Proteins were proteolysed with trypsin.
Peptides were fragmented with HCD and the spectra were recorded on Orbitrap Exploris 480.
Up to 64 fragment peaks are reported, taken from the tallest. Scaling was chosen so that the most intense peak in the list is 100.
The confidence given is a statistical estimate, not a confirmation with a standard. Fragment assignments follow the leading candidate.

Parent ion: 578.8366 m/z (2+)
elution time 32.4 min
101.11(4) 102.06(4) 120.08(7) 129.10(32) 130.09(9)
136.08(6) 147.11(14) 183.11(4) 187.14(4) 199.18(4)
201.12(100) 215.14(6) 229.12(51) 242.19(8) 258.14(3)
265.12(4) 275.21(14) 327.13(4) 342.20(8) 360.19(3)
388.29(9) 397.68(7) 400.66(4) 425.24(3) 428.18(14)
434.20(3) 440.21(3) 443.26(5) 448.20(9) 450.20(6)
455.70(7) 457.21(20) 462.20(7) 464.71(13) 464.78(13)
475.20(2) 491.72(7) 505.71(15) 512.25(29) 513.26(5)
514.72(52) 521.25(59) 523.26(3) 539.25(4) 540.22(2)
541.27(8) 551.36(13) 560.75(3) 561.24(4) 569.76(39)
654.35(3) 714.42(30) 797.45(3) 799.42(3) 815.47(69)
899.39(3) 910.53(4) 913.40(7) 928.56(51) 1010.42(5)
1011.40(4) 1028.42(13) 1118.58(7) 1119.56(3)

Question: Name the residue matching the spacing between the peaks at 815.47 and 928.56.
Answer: gap=113.09; residue=leucine or isoleucine (L/I); residue mass=113.08

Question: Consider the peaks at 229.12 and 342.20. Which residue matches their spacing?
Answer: Gap 113.08: leucine or isoleucine (L/I), residue mass 113.08.

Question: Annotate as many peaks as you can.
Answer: y1 147.11, y2 275.21, y3 388.29, y4 551.36, y5 714.42, y6 815.47, y7 928.56, y7(2+) 464.78, b2 229.12, b3 342.20, b4 443.26, y1-18 129.10, y1-17 130.09, y7-18 910.53, b4-18 425.24, a2 201.12, LT-28 internal 187.14, LT internal 215.14, LK internal 242.19, TY internal 265.12, YY internal 327.13, TYY internal 428.18, LTYY internal 541.27, imm. K 101.11, imm. Y 136.08

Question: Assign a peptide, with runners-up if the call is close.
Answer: DLLTYYLKK
Confidence in the match: 99%

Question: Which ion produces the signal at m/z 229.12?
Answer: The peak at m/z 229.12 comes from b2, that is, the first 2 residues (DL), charge 1+.

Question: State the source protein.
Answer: Uncharacterized protein (MMP0950, Q6LYP0, Methanococcus maripaludis), residues 340 to 348.